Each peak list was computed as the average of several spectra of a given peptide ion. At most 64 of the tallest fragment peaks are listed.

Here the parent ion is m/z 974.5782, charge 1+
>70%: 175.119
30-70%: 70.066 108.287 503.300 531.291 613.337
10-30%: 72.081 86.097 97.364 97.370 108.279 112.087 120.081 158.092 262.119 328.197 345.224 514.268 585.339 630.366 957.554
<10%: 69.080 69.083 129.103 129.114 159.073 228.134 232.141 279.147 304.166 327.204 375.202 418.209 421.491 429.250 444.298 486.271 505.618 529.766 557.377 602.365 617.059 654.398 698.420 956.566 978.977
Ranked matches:
1. GVFNLVLGR | very high
Formula: C45H75N13O11 | Calculated mass: 973.5709 Da | Matched intensity: 68% | Cleavages seen: 6 of 8 | From protein: Lactaldehyde dehydrogenase (aldA, P25553) | Species: Escherichia coli | Stretches of unproven order: G1-F3
Marked peaks:
  175.119 y1
  531.291 b5
  503.300 a5
  613.337 b6-NH3
  514.268 b5-NH3
  86.097 Imm-L/I
  112.087 Imm-R-NH3
  630.366 b6
  120.081 Imm-F
  345.224 y3
  957.554 precursor-NH3
  72.081 Imm-V
  262.119 internal-FN
  327.204 internal-NLV
  418.209 b4
  232.141 y2
  654.398 y6-NH3
  375.202 internal-FNL
  129.114 Imm-R
  602.365 a6
  129.103 a2
  304.166 b3
  956.566 precursor-H2O
  228.134 internal-NL
  557.377 y5
  444.298 y4

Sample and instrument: Derived from Escherichia coli. Fragmentation = HCD.